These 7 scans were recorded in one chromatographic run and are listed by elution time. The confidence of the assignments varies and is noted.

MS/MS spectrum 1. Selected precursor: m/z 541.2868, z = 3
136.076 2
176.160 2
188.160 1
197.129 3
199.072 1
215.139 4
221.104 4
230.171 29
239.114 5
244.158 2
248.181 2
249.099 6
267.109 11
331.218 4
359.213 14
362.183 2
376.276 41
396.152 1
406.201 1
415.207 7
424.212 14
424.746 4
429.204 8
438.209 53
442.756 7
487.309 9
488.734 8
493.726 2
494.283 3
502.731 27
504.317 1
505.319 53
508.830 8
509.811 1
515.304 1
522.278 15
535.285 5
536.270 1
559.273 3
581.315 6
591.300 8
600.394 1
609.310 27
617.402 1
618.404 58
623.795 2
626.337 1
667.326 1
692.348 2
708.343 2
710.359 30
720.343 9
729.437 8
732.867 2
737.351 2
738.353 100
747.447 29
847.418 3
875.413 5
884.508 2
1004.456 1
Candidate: (tmt)-EYSEHELEK(tmt) (secure)
Elemental formula: C66[13C]8H114N14[15N]2O24 | Bond coverage: 8 of 8
Peak assignments:
738.353: b4
618.404: y3
505.319: y2
438.209: b5^2
376.276: y1
710.359: a4
747.447: y4
230.171: tag ion
609.310: b3
502.731: b6^2
522.278: b2
359.213: b1
267.109: EH internal
720.343: b4-H2O
487.309: y2-H2O
729.437: y4-H2O
591.300: b3-H2O
429.204: b5-H2O^2
442.756: y5^2
249.099: EH-H2O internal
581.315: a3
239.114: EH-CO internal
535.285: parent-H2O^3
875.413: b5
331.218: a1
494.283: a2
559.273: b7^2
847.418: a5
493.726: b6-H2O^2
884.508: y5
136.076: imm Y
623.795: b8^2
244.158: y2-H2O^2
1004.456: b6
600.394: y3-H2O
396.152: EHE internal

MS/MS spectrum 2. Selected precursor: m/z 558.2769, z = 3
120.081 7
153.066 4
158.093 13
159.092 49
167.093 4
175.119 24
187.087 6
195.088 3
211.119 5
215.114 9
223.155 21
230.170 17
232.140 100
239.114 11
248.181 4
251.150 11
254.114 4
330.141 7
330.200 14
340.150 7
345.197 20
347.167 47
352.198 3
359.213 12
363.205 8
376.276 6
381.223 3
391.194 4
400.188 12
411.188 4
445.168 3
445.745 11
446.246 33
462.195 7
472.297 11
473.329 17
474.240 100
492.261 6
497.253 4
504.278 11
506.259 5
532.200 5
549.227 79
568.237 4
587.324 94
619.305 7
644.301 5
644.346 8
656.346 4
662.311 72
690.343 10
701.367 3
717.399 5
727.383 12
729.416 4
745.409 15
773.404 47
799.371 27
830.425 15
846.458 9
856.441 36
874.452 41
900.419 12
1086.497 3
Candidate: (tmt)-DEIWTHISDDGR (secure)
Elemental formula: C69[13C]4H110N19[15N]O25 | Bond coverage: 11 of 11
Peak assignments:
232.140: y2
474.240: b2
587.324: b3
549.227: y5
662.311: y6
159.092: imm W
347.167: y3
773.404: b4
874.452: b5
856.441: b5-H2O
446.246: a2
799.371: y7
175.119: y1
223.155: HI-CO internal
345.197: b1
230.170: tag ion
745.409: a4
158.093: y1-NH3
900.419: y8
400.188: y7^2
251.150: HI internal
239.114: TH internal
846.458: a5
215.114: y2-NH3
462.195: y4
330.141: y3-NH3
532.200: y5-NH3
644.301: y6-H2O
211.119: TH-CO internal
506.259: b6^2
497.253: b6-H2O^2
352.198: THI internal
1086.497: y9
445.168: y4-NH3

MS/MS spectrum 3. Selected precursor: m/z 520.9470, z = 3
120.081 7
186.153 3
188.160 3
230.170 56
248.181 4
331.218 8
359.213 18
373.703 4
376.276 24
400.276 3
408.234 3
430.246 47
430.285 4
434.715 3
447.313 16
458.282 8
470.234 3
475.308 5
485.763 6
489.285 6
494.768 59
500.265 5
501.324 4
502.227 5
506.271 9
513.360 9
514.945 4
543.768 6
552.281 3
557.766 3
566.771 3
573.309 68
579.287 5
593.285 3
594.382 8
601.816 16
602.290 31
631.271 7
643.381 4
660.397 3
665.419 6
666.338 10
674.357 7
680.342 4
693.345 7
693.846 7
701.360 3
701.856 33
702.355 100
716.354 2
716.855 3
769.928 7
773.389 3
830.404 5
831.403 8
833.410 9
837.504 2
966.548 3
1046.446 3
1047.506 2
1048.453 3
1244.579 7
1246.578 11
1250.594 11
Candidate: (tmt)-EVDEIVAAPFEL (uncertain)
Peak assignments:
702.355: b4
573.309: b3
230.170: tag ion
359.213: b1
331.218: a1
458.282: b2
120.081: imm F
674.357: a4
430.285: a2
514.945: parent-H2O^3

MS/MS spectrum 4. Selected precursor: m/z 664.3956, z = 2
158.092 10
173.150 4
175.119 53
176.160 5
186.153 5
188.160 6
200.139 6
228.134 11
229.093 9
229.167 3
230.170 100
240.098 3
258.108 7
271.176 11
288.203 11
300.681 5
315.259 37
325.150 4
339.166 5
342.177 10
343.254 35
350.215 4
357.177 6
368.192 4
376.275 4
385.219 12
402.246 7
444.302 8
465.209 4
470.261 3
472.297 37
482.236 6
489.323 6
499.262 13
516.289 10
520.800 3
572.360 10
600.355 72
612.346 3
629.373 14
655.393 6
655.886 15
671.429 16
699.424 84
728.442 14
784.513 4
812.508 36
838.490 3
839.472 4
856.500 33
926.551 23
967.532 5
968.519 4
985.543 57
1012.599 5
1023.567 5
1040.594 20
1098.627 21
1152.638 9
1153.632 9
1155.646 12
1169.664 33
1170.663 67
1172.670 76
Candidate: (tmt)-IEQVINNLR (secure)
Elemental formula: C55[13C]4H103N16[15N]O17 | Bond coverage: 8 of 8
Peak assignments:
230.170: tag ion
699.424: b4
600.355: b3
985.543: y8
175.119: y1
315.259: a1
472.297: b2
812.508: b5
343.254: b1
856.500: y7
926.551: b6
1040.594: b7
671.429: a4
655.886: parent-NH3^2
629.373: y5
728.442: y6
499.262: y4-NH3
385.219: y3-NH3
228.134: QV internal
288.203: y2
271.176: y2-NH3
516.289: y4
572.360: a3
158.092: y1-NH3
342.177: INN internal
229.093: NN internal
444.302: a2
258.108: EQ internal
402.246: y3
357.177: EQV internal
200.139: QV-CO internal
655.393: parent-H2O^2
339.166: EQV-H2O internal
967.532: y8-H2O
1023.567: b7-NH3
1012.599: a7
839.472: y7-NH3
968.519: y8-NH3
784.513: a5
612.346: y5-NH3
240.098: EQ-H2O internal
470.261: EQVI internal

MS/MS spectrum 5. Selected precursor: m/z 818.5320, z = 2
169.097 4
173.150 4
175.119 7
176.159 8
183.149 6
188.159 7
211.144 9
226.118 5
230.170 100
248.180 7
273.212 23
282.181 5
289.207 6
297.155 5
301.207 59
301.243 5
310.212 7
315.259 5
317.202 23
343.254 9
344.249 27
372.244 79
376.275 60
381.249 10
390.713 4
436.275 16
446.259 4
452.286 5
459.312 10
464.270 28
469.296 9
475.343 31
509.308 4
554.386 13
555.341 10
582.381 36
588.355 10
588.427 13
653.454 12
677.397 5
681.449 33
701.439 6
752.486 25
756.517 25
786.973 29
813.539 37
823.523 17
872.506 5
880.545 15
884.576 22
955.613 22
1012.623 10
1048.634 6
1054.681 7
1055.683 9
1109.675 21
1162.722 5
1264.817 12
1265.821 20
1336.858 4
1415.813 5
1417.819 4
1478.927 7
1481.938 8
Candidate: (tmt)-AAPLVAAGPAIVK(tmt) (secure)
Elemental formula: C71[13C]8H136N16[15N]2O18 | Bond coverage: 11 of 12
Peak assignments:
230.170: tag ion
372.244: b2
376.275: y1
301.207: b1
813.539: y6
582.381: b4
681.449: b5
475.343: y2
344.249: a2
752.486: b6
756.517: y5
273.212: a1
955.613: y8
884.576: y7
823.523: b7
880.545: b8
588.427: y3
554.386: a4
1264.817: y11
653.454: a5
381.249: APLV internal
469.296: b3
211.144: PL internal
1054.681: y9
310.212: PLV internal
183.149: PL-CO internal
1048.634: b10
282.181: APL internal
226.118: AGP internal
297.155: AAGP internal
452.286: PLVAA internal
169.097: AP internal
509.308: PLVAAG internal

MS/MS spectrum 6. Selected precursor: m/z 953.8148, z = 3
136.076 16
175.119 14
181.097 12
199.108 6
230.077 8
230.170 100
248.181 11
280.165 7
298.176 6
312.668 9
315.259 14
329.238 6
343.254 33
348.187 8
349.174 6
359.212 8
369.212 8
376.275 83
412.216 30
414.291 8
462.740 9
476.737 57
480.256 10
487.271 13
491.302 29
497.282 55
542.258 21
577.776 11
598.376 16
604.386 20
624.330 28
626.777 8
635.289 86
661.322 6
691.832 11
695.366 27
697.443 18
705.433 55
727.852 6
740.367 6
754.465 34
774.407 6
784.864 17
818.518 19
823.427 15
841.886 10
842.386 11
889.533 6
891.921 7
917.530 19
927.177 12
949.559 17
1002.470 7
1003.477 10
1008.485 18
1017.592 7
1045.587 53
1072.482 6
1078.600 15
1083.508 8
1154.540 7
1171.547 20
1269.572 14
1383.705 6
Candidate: (tmt)-EQHAQEMADLADNVEMITLDK(tmt) (secure)
Elemental formula: C115[13C]8H201N29[15N]2O42S2 | Bond coverage: 19 of 20
Peak assignments:
230.170: tag ion
635.289: b9^2
376.275: y1
476.737: b6^2
705.433: y4
412.216: b5^2
491.302: y2
624.330: b3
695.366: b4
542.258: b7^2
604.386: y3
818.518: y5
784.864: b12^2
949.559: y6
1078.600: y7
823.427: b5
1269.572: b9
487.271: b2
842.386: b13^2 iso1
577.776: b8^2
691.832: b10^2
841.886: b13^2
312.668: b3^2
359.212: b1
348.187: b4^2
1083.508: b7
230.077: DN internal
626.777: b9-NH3^2
1154.540: b8

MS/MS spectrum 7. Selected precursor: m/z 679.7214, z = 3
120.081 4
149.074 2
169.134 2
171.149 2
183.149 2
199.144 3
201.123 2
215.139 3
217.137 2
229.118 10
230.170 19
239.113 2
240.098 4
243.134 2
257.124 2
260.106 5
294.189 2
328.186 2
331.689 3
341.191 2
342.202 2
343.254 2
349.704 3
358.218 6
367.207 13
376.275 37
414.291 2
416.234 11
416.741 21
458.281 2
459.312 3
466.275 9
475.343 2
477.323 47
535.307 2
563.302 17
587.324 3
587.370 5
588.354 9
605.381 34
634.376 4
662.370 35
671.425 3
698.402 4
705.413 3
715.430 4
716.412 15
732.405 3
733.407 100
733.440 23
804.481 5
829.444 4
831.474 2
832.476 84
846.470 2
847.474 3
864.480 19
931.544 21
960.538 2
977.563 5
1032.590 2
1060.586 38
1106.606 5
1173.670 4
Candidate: (tmt)-ADFVAVVELMQQTK(tmt) (secure)
Elemental formula: C86[13C]8H155N19[15N]2O26S | Bond coverage: 12 of 13
Peak assignments:
733.407: b5
832.476: b6
477.323: y2
1060.586: b8
376.275: y1
662.370: b4
605.381: y3
733.440: y4
931.544: b7
230.170: tag ion
864.480: y5
563.302: b3
716.412: y4-NH3
416.234: b2
229.118: VE internal
588.354: y3-NH3
358.218: y4-H2O^2
804.481: a6
977.563: y6
587.370: y3-H2O
260.106: MQ internal
1106.606: y7
1173.670: b9
634.376: a4
715.430: y4-H2O
120.081: imm F
459.312: y2-H2O
199.144: VV internal
215.139: EL-CO internal
705.413: a5
328.186: VVE internal
243.134: EL internal
1032.590: a8
201.123: VE-CO internal
342.202: VEL internal
960.538: y6-NH3
535.307: a3
257.124: QQ internal
846.470: y5-H2O
294.189: y3-H2O^2
171.149: VV-CO internal

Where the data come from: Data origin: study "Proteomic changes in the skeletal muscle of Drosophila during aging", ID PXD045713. The sample was sourced from Drosophila melanogaster. Sample conditions: run type: fraction series; strain: w1118; material: thorax (skeletal muscle), male; mixed conditions: age 1 week and 8 weeks; fraction: 6. Peptides were generated by digestion with trypsin. The mass spectrometer used was Orbitrap Fusion, with HCD as the fragmentation method.